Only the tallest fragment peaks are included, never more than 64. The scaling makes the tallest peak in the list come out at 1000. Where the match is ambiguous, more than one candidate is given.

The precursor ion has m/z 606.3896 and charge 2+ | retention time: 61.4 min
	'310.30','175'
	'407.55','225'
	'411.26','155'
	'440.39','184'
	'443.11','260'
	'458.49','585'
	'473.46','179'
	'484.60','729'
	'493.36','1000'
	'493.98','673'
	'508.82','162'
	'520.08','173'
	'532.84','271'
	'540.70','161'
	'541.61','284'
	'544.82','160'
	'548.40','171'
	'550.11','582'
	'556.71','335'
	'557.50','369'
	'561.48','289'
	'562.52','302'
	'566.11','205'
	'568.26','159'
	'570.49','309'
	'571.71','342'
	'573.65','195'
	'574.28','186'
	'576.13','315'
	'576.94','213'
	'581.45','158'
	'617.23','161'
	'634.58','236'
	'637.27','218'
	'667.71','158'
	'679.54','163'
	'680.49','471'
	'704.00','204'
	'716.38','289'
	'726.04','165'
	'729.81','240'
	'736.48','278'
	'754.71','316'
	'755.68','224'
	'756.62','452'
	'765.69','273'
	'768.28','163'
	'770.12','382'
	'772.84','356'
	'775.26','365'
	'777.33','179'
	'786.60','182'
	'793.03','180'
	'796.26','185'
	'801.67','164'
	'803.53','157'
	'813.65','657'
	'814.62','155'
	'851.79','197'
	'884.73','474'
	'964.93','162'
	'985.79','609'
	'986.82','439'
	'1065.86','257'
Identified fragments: b3-H2O 310.30, y8^2 407.55, y9^2 443.11, y4 458.49, y11^2 550.11, y5 571.71, b8 754.71, y7 756.62, y8 813.65, y8 13C 814.62, b9 851.79, y9 884.73, y10 985.79, y10 13C 986.82, b11 1065.86
Putative IDs:
  ILTAGGKLPLTK (99%)
Modifications: none
Theoretical neutral mass: 1210.7649 Da
Precursor error: -0.2 ppm
Intensity explained: 31%
Cleavages seen: 9 of 11
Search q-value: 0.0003
Measured neutral mass: 1210.765 Da
Residues the ladder does not order: G6-K7, L10-T11

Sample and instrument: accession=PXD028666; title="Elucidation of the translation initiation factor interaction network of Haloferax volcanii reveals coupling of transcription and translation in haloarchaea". This one is from Haloferax volcanii. Sample details: material: cytoplasmic extract, nickel affinity eluate; extract: His6-tag co-affinity isolation, tryptic digest. Proteolysis: trypsin. Fragment spectra were generated by CID and measured on LTQ Orbitrap Velos. Fragment m/z values are accurate only to about 0.5.